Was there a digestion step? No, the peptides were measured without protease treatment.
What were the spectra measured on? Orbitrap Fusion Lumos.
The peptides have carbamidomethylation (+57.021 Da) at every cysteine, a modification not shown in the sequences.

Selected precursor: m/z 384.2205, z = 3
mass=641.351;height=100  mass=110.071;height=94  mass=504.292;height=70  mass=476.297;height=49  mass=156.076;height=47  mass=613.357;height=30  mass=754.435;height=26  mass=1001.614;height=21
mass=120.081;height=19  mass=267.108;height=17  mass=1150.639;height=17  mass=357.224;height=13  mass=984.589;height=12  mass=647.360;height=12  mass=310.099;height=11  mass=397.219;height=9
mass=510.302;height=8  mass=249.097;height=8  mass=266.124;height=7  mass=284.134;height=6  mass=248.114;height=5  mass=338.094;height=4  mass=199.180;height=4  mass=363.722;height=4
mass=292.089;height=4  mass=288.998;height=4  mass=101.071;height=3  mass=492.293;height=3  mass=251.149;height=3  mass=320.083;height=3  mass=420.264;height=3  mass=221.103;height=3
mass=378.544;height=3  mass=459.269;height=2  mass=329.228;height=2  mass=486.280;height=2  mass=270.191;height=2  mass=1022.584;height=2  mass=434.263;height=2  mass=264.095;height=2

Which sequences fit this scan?
RLSFHLIQH, probability 99%

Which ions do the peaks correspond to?
y1+ 156.076
y2+ 284.134
y3+ 397.219
y4+ 510.302
y5+ 647.360
b2+ 270.191
b3+ 357.224
b4+ 504.292
b5+ 641.351
b6+ 754.435
b7++ 434.263
y2-H2O+ 266.124
y2-NH3+ 267.108
y4-H2O+ 492.293
b4-H2O+ 486.280
a3+ 329.228
a4+ 476.297
a5+ 613.357
prec-NH3+++ 378.544
prec+ 1150.639
HL internal 251.149
Q immonium 101.071
H immonium 110.071
F immonium 120.081

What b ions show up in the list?
b2, b3, b4, b5, b6 and b7.

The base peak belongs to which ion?
Peak at m/z 641.351, assigned b5+: the first 5 residues (RLSFH), charge 1+.